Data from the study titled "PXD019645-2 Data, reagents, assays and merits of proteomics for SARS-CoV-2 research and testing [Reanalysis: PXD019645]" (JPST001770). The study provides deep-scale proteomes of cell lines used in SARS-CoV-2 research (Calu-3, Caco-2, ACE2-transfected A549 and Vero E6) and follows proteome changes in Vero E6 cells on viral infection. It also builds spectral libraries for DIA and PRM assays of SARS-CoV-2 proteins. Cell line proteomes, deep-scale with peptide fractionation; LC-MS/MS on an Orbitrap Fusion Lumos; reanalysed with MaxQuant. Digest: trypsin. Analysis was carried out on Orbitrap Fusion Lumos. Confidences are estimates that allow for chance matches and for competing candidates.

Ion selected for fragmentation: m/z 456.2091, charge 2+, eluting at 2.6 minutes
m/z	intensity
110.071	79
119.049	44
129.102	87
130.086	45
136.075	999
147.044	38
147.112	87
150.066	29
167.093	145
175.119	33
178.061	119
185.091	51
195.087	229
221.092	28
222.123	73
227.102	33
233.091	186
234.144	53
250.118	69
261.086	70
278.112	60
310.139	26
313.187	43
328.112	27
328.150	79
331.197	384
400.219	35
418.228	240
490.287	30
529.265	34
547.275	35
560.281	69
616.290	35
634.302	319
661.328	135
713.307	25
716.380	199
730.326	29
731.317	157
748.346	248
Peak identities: 147.112 (y1 +K), 234.144 (y2 +S), 331.197 (y3 +P), 418.228 (y4 +S), 547.275 (y5 +E), 634.302 (y6 +S), 748.346 (y7 +N), 278.112 (b2 +YN), 129.102 (y1-H2O), 130.086 (y1-NH3), 313.187 (y3-H2O), 400.219 (y4-H2O), 529.265 (y5-H2O), 616.290 (y6-H2O), 731.317 (y7-NH3), 261.086 (b2-NH3), 250.118 (a2), 185.091 (int SP), 136.075 (imm Y)
Call: YNSESPSK (99%)
Chemical formula: C38H58N10O16
Theoretical neutral mass: 910.4032 Da
Precursor mass error: +0.5 ppm
Share of listed intensity explained: 65%
Bond coverage: 7 of 7
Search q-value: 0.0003
Stretches of unproven order: none